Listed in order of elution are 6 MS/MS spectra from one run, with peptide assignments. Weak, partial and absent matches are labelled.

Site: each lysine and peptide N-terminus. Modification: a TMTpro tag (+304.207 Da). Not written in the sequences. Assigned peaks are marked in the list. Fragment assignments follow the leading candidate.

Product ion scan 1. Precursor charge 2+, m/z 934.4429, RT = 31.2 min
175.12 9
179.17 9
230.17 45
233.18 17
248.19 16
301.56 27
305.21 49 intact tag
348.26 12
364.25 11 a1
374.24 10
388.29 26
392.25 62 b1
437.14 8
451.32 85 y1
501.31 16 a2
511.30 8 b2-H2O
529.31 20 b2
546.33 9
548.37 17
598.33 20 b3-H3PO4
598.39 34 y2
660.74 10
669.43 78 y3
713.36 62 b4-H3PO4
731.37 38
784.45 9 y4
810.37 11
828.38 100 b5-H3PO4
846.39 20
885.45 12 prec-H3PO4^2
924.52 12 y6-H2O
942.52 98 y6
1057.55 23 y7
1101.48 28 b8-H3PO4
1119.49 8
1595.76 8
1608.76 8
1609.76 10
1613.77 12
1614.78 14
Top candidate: SHS[Phospho]DN[Deamidated]GTDAFK
Probability: 90%
Formula: C64[13C]14H121N16[15N]4O30P
From protein: Sorbin and SH3 domain-containing protein 2 (Sorbs2, Q3UTJ2)
Residues: 237-247
Protein's organism: Mus musculus

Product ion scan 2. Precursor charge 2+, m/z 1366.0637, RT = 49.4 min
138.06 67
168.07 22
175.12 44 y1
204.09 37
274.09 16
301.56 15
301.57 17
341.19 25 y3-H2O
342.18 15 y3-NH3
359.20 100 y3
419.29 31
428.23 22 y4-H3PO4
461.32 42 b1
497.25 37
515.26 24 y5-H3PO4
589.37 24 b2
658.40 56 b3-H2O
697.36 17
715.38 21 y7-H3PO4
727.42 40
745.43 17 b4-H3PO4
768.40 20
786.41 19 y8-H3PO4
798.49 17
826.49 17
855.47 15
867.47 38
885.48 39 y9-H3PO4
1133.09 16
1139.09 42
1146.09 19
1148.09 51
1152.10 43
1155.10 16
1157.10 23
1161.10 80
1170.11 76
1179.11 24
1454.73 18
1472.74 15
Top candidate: RQSS[Phospho]VTS[Phospho]QS[Phospho]QDVASLSS[Phospho]PSR
Probability: 15%
Close rivals: RQS[Phospho]SVTS[Phospho]QS[Phospho]QDVASLSS[Phospho]PSR, probability 10%; RQSS[Phospho]VT[Phospho]S[Phospho]QSQDVASLSS[Phospho]PSR, probability 10%; RQSS[Phospho]VT[Phospho]SQS[Phospho]QDVASLSS[Phospho]PSR, probability 10%; none of these, probability 55%

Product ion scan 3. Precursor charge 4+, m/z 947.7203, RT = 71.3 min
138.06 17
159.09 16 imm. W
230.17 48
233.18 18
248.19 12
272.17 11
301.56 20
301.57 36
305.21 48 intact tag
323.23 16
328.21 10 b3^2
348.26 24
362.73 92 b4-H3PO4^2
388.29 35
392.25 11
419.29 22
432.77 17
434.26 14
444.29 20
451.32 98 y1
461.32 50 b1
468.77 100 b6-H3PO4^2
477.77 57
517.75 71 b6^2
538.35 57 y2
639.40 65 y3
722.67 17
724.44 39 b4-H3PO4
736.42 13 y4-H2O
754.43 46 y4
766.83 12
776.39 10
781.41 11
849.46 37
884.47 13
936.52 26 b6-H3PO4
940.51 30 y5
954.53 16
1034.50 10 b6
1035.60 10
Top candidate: RPPS[Phospho]PDPNTKVS[Phospho]EEAESQQWDTSK at M+2
Probability: 45%
Close rivals: RPPS[Phospho]PDPNT[Phospho]KVSEEAESQQWDTSK at M+2, probability 25%; RPPS[Phospho]PDPNTKVSEEAES[Phospho]QQWDTSK at M+2, probability 15%
From protein: Spectrin beta chain, non-erythrocytic 1 (Sptbn1, Q62261)
Residues: 2099-2122
Protein's organism: Mus musculus

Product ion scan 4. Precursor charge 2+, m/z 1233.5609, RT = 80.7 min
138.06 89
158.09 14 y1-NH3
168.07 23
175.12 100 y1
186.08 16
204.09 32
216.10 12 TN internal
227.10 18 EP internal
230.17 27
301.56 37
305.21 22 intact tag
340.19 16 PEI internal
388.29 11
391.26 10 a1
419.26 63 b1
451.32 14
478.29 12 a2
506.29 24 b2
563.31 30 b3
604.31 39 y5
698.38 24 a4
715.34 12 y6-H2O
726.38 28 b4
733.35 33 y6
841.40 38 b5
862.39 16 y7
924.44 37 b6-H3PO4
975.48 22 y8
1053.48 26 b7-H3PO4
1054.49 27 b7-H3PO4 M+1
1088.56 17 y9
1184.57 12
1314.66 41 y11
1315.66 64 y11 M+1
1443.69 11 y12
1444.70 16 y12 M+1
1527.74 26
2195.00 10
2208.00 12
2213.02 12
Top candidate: NSGYDT[Phospho]EPEIIEETNVDR at M+1
Probability: 99%
Formula: C94[13C]7H159N24[15N]2O43P

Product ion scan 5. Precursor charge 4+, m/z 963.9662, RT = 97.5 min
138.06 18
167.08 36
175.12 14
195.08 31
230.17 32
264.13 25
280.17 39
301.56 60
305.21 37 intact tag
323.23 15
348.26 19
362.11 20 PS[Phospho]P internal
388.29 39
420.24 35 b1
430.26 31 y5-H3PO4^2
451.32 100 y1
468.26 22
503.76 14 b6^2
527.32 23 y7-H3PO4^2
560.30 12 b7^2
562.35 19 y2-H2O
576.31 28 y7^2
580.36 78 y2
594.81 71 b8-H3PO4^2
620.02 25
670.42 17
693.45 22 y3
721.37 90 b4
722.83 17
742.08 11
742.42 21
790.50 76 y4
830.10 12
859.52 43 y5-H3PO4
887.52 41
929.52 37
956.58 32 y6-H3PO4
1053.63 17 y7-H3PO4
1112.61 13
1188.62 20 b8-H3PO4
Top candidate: DVSDERLS[Phospho]PAKSPSLS[Phospho]PS[Phospho]PPS[Phospho]PIEK
Probability: 30%
Close rivals: DVSDERLS[Phospho]PAKS[Phospho]PSLSPS[Phospho]PPS[Phospho]PIEK, probability 30%; DVSDERLS[Phospho]PAKS[Phospho]PSLS[Phospho]PSPPS[Phospho]PIEK, probability 20%; DVSDERLS[Phospho]PAKSPS[Phospho]LSPS[Phospho]PPS[Phospho]PIEK, probability 5%
From protein: Microtubule-associated protein 1B (Map1b, P14873)
Residues: 1240-1264
Protein's organism: Mus musculus

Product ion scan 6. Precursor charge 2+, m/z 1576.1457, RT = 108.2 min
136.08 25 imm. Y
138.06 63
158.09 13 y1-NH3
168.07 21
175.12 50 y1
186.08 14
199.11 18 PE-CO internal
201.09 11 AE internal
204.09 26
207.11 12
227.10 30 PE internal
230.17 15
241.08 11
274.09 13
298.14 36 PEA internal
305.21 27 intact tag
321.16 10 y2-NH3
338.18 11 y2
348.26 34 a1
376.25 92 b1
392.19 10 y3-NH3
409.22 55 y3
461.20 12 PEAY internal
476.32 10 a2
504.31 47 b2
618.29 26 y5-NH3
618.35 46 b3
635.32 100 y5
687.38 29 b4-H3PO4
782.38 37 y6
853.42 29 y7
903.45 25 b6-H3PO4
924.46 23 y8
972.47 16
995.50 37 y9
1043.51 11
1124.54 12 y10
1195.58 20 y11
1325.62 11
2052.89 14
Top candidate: AQNS[Phospho]TDS[Phospho]AAEEEEEAEAAAFPEAYR at M+1
Probability: 65%
Close rivals: AQNST[Phospho]DS[Phospho]AAEEEEEAEAAAFPEAYR at M+1, probability 30%
From protein: Brain-enriched guanylate kinase-associated protein (Begain, Q68EF6)
Residues: 259-283
Protein's organism: Mus musculus

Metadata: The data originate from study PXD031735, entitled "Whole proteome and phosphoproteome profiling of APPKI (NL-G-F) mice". The analysed material came from Mus musculus. The sample: material: brain. The digesting enzyme was trypsin. Instrument: Q Exactive HF, HCD.